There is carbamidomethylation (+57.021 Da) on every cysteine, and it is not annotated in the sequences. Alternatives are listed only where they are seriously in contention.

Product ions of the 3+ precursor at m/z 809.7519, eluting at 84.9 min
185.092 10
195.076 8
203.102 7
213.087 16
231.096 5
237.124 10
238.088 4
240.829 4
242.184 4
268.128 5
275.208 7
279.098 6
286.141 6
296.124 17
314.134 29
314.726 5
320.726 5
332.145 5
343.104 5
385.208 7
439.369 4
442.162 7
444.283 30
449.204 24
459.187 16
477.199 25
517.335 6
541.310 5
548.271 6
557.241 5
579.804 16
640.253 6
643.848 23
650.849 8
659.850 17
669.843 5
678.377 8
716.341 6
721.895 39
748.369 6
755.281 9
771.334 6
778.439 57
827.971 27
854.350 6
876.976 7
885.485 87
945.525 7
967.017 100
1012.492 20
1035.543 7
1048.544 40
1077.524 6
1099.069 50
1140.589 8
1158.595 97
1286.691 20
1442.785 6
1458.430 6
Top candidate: ETTYYDVLGVKPN[Deamidated]ATQEELKK
P(correct): 0.60
Competing matches: ETTYYDVLGVKPNATQ[Deamidated]EELKK (0.35)
Neutral mass: 2426.234 Da
Ion assignments, assuming the first:
185.092 10 none
195.076 8 none
203.102 7 a2
213.087 16 b2-H2O
231.096 5 b2
237.124 10 none
238.088 4 none
240.829 4 none
242.184 4 LK internal
268.128 5 none
275.208 7 y2
279.098 6 YD internal
286.141 6 none
296.124 17 none
314.134 29 b3-H2O
314.726 5 none
320.726 5 none
332.145 5 b3
343.104 5 none
385.208 7 DVLG internal
439.369 4 none
442.162 7 YYD internal
444.283 30 none
449.204 24 none
459.187 16 none
477.199 25 b4-H2O
517.335 6 y4
541.310 5 none
548.271 6 none
557.241 5 none
579.804 16 y10++
640.253 6 b5-H2O
643.848 23 y11++
650.849 8 none
659.850 17 none
669.843 5 none
678.377 8 none
716.341 6 none
721.895 39 y13++
748.369 6 none
755.281 9 b6-H2O
771.334 6 none
778.439 57 y14++
827.971 27 y15++
854.350 6 b7-H2O
876.976 7 y16-NH3++
885.485 87 y16++
945.525 7 none
967.017 100 y17++
1012.492 20 none
1035.543 7 none
1048.544 40 y18++
1077.524 6 none
1099.069 50 y19++
1140.589 8 y10-H2O
1158.595 97 y10
1286.691 20 y11
1442.785 6 y13
1458.430 6 none

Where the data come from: Origin (species): Homo sapiens. Experimental condition: run type: fraction series; material: cell lysate tryptic digest; method: 2D SCX-RP UHPLC-MS/MS, long gradients; fraction: SCX 50 mM salt step. Digestion: trypsin. Which fragmentation method? HCD.